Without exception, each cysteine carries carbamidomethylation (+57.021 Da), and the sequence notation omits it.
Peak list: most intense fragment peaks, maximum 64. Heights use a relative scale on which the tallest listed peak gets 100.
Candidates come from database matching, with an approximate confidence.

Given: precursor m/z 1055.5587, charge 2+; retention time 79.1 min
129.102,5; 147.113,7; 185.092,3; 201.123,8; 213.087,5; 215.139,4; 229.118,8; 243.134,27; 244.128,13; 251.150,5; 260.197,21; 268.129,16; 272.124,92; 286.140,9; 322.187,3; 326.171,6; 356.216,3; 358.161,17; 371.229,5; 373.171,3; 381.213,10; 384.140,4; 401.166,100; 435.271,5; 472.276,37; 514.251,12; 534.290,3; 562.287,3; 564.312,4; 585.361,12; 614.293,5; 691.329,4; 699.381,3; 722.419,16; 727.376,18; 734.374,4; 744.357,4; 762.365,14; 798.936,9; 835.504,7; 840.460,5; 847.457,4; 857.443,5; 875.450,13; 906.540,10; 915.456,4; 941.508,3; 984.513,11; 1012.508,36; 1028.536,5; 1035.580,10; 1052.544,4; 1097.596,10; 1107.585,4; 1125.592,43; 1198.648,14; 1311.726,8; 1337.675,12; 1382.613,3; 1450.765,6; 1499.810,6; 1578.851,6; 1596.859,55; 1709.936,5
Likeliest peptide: [Carbamyl]-DIELPSTIYEALHLPDIK
Assignment confidence: near certain, 99%
Modified residues: carbamylation on the N-terminus
Precursor mass error: +1.6 ppm
Source protein: 52 kDa repressor of the inhibitor of the protein kinase (THAP12, O43422)
Protein positions: 655-672
Species: Homo sapiens
Neutral mass: 2109.103 Da
Order taken from the database: D1-I2, S6-T7, P15-D16
Peak identities: 147.113 = y1 +K, 260.197 = y2 +I, 472.276 = y4 +PD, 585.361 = y5 +L, 722.419 = y6 +H, 835.504 = y7 +L, 906.540 = y8 +A, 1035.580 = y9 +E, 1198.648 = y10 +Y, 1311.726 = y11 +I, 1499.810 = y13 +ST, 1596.859 = y14 +P, 798.936 = y14++, 1709.936 = y15 +L, 272.124 = b2 +[Carbamyl]-DI, 401.166 = b3 +E, 514.251 = b4 +L, 129.102 = y1-H2O, 1578.851 = y14-H2O, 244.128 = a2, 373.171 = a3, 185.092 = internal PS, 201.123 = internal DI-CO, 213.087 = internal PD, 215.139 = internal TI, 229.118 = internal DI, 243.134 = internal IE, 251.150 = internal LH, 268.129 = internal PST-H2O, 286.140 = internal PST, 322.187 = internal ALH, 326.171 = internal LPD, 356.216 = internal IEL, 435.271 = internal ALHL, 562.287 = internal PSTIY, 691.329 = internal PSTIYE

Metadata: The sample was obtained from Homo sapiens. Sample conditions: clinical group: histologically normal; time: adult; material: CD4+ T cells; extract: basic reversed-phase peptide fractionation; method: basic reversed-phase fractionation, LTQ Orbitrap Elite; fraction: 15. Digestion protease: trypsin. Acquired with HCD fragmentation.